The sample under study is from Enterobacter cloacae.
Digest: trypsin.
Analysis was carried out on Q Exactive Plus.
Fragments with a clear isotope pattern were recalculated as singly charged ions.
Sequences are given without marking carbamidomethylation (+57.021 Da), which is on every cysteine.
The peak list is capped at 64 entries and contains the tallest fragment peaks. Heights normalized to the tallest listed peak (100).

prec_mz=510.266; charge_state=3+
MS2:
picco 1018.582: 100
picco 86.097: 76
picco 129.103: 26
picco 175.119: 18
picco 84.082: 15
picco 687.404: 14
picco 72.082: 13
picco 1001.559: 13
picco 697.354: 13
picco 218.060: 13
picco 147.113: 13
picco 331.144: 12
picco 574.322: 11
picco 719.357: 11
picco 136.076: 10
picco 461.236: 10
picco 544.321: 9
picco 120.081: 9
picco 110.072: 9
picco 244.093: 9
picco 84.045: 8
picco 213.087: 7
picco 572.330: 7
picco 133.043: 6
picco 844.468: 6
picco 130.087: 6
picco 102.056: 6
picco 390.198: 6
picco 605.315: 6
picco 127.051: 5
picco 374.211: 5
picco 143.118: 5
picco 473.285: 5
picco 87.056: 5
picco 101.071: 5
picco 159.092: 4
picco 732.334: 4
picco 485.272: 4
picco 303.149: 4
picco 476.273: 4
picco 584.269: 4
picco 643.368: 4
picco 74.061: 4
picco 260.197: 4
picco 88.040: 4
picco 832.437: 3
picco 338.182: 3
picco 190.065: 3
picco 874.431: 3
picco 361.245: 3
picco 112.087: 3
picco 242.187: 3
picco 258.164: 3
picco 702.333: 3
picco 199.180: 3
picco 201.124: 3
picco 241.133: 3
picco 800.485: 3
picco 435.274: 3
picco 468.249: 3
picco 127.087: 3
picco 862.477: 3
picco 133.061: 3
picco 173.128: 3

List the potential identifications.
1) LKDQPDLNEDTIK	0.99

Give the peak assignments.
74.061: y1++, 84.045: immonium E-H2O, 84.082: immonium K-NH3, 86.097: immonium L/I, 87.056: immonium N, 88.040: immonium D, 101.071: immonium Q, 102.056: immonium E, 129.103: y1-H2O+, 130.087: y1-NH3+, 147.113: y1+, 242.187: b2+, 260.197: y2+, 361.245: y3+, 468.249: b4-NH3+, 476.273: y4+, 485.272: b4+, 605.315: y5+, 697.354: b6+, 702.333: y6-NH3+, 719.357: y6+, 832.437: y7+